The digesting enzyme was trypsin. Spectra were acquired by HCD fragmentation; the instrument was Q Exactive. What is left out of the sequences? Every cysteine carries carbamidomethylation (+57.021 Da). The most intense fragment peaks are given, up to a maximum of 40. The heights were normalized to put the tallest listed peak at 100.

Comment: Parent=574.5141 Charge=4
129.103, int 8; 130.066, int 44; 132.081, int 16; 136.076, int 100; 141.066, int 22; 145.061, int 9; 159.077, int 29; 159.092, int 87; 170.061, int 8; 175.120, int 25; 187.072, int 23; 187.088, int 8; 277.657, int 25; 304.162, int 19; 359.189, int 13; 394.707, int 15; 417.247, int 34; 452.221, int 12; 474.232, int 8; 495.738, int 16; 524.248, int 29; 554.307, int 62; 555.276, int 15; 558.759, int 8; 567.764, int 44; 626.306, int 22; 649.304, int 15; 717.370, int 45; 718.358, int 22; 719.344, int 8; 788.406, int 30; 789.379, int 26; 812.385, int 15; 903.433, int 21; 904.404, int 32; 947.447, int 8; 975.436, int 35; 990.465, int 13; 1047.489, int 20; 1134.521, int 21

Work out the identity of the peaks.
- y1 +R, 175.12
- y2 +E, 304.16
- y3 +I, 417.25
- y4 +H, 554.31
- y4 2+, 277.66
- y5 +Y, 717.37
- y5 2+, 359.19
- y6 +A, 788.41
- y6 2+, 394.71
- y7 +N[Deamidated], 903.43
- y7 2+, 452.22
- y8 +S, 990.47
- y8 2+, 495.74
- y9 +G, 1047.49
- y9 2+, 524.25
- y10 +S, 1134.52
- y10 2+, 567.76
- y16 3+, 649.30
- b2 +GE, 187.07
- b7, 904.40
- b8 +A, 975.44
- y10-H2O 2+, 558.76
- a2, 159.08
- int SG, 145.06
- int PRWDA, 626.31
- int PRWDAW, 812.39
- imm. Y, 136.08
- imm. W, 159.09

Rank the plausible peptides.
{"GEYPRWDAWSGSN[Deamidated]AYHIER": "99%"}

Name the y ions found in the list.
y1, y2, y3, y4, y5, y6, y7, y8, y9, y10 and y16.

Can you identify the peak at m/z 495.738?
m/z: 495.738 | Ion: y8 2+ | Description: the last 8 residues (SNAYHIER), charge 2+

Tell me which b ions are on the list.
b2, b7 and b8.